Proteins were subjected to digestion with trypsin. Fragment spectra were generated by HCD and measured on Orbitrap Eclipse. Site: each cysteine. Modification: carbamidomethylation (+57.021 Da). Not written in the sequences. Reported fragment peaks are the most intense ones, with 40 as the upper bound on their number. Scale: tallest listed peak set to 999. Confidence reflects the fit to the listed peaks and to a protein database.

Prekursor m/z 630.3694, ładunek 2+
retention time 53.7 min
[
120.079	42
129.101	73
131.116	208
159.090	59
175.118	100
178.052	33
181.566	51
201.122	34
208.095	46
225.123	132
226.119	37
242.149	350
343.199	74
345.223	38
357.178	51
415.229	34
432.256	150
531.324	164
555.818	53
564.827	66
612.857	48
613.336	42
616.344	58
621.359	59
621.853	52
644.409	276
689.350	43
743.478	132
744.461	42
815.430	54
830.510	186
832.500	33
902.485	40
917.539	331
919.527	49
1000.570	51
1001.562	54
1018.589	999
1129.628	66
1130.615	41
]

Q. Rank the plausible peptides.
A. LQTSSVLVSGLR
Confidence: 99%

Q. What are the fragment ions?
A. 175.118 (y1) | 225.123 (b2-NH3) | 242.149 (b2) | 343.199 (b3) | 345.223 (y3) | 415.229 (y4-NH3) | 432.256 (y4) | 531.324 (y5) | 564.827 (y11-H2O²⁺) | 621.359 (parent-H2O²⁺) | 621.853 (parent-NH3²⁺) | 644.409 (y6) | 743.478 (y7) | 830.510 (y8) | 917.539 (y9) | 1000.570 (y10-H2O) | 1001.562 (y10-NH3) | 1018.589 (y10) | 1129.628 (y11-NH3)

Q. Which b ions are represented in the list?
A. b2 and b3.

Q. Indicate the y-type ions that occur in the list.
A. y1, y3, y4, y5, y6, y7, y8, y9 and y10.

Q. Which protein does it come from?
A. Ubiquitin-like modifier-activating enzyme 1 (UBA1, P22314), residues 70 to 81.

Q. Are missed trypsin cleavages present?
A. None.